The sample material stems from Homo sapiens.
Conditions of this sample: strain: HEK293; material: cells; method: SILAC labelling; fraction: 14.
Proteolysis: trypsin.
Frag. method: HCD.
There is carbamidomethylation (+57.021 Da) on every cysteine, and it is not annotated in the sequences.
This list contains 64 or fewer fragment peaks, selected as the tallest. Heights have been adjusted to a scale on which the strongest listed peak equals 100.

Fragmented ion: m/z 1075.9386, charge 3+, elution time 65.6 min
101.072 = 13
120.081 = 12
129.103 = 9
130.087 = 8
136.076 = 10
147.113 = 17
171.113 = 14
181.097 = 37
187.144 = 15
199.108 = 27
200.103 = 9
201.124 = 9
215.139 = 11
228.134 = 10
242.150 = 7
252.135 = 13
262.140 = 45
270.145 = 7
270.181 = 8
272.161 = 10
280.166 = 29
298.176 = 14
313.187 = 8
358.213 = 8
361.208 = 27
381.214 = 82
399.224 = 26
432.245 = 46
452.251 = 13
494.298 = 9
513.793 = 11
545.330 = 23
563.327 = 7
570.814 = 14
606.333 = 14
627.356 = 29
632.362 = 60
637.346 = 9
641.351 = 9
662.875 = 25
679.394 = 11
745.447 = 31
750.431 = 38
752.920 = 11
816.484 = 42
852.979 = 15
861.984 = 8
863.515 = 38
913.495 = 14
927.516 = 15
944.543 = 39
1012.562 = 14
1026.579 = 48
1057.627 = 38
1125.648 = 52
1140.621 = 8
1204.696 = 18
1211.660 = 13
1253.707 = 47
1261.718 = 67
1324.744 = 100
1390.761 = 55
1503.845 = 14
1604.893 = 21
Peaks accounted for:
- imm Q, 101.072
- imm F, 120.081
- y1-H2O, 129.103
- y1-NH3, 130.087
- imm Y, 136.076
- y1, 147.113
- int(AV), 171.113
- int(PT-H2O), 181.097
- int(TI-CO), 187.144
- int(PT), 199.108
- int(QA), 200.103
- int(TV), 201.124
- int(TI), 215.139
- int(VQ), 228.134
- int(LQ), 242.150
- int(APT-H2O), 252.135
- y2, 262.140
- int(APT), 270.145
- int(ALS), 272.161
- int(PTV-H2O), 280.166
- int(PTV), 298.176
- int(LQA), 313.187
- b3, 358.213
- y3, 361.208
- int(PTVT), 399.224
- y4, 432.245
- b9²⁺, 513.793
- y5, 545.330
- b10²⁺, 563.327
- b11²⁺, 627.356
- y6, 632.362
- int(PFLAHA), 637.346
- int(PTVTIE), 641.351
- b12²⁺, 662.875
- b6, 679.394
- y7, 745.447
- b7, 750.431
- b14-H2O²⁺, 752.920
- y8, 816.484
- b16-H2O²⁺, 852.979
- b16²⁺, 861.984
- b8, 863.515
- y9-NH3, 927.516
- y9, 944.543
- b9, 1026.579
- y10, 1057.627
- b10, 1125.648
- y11, 1204.696
- b11, 1253.707
- y12, 1261.718
- b12, 1324.744
- y13, 1390.761
- y14, 1503.845
- y15, 1604.893
Peptide call: LPFLAHALYVQAPTVTIEGFLQALSLAVDK
Confidence: 99%
Modified residues: none; Molecular formula: C153H241N35O41; Backbone bonds with an ion: 23 of 29; Neutral mass: 3224.794 Da